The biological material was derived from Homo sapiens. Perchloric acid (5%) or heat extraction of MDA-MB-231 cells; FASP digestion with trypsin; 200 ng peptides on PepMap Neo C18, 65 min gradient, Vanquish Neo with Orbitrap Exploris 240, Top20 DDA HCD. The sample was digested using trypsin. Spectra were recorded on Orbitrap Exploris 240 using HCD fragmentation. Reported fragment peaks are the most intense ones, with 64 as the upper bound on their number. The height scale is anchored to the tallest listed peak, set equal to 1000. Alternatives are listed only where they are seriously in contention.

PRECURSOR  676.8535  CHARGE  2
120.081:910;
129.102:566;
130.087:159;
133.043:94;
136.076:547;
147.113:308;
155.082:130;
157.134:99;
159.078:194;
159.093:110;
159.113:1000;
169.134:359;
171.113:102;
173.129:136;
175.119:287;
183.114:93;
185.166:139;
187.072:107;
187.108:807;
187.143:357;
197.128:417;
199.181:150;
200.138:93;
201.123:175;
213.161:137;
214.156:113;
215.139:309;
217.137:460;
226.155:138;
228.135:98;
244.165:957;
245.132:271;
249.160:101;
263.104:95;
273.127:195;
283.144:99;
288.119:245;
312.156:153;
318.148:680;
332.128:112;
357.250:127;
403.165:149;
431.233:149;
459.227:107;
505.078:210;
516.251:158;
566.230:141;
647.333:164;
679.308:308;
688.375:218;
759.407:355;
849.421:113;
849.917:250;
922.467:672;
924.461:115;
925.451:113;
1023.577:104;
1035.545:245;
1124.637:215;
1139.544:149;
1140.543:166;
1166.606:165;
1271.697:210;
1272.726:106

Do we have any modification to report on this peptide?
None to report.

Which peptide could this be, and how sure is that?
SVMLYAAEMIPK
Probability correct: 99%

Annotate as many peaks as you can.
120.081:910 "n/a";
129.102:566 "y(1)-H2O";
130.087:159 "y(1)-NH3";
133.043:94 "n/a";
136.076:547 "imm. Y";
147.113:308 "y(1)";
155.082:130 "n/a";
157.134:99 "n/a";
159.078:194 "n/a";
159.093:110 "n/a";
159.113:1000 "a(2)";
169.134:359 "n/a";
171.113:102 "n/a";
173.129:136 "n/a";
175.119:287 "n/a";
183.114:93 "n/a";
185.166:139 "n/a";
187.072:107 "n/a";
187.108:807 "b(2)";
187.143:357 "n/a";
197.128:417 "n/a";
199.181:150 "n/a";
200.138:93 "n/a";
201.123:175 "n/a";
213.161:137 "n/a";
214.156:113 "n/a";
215.139:309 "n/a";
217.137:460 "internal ML-CO";
226.155:138 "y(2)-H2O";
228.135:98 "n/a";
244.165:957 "y(2)";
245.132:271 "internal ML";
249.160:101 "n/a";
263.104:95 "n/a";
273.127:195 "n/a";
283.144:99 "n/a";
288.119:245 "n/a";
312.156:153 "n/a";
318.148:680 "b(3)";
332.128:112 "internal AEM";
357.250:127 "y(3)";
403.165:149 "internal AAEM";
431.233:149 "b(4)";
459.227:107 "n/a";
505.078:210 "n/a";
516.251:158 "n/a";
566.230:141 "n/a";
647.333:164 "n/a";
679.308:308 "n/a";
688.375:218 "y(6)";
759.407:355 "y(7)";
849.421:113 "n/a";
849.917:250 "n/a";
922.467:672 "y(8)";
924.461:115 "n/a";
925.451:113 "n/a";
1023.577:104 "n/a";
1035.545:245 "y(9)";
1124.637:215 "n/a";
1139.544:149 "n/a";
1140.543:166 "n/a";
1166.606:165 "y(10)";
1271.697:210 "n/a";
1272.726:106 "n/a"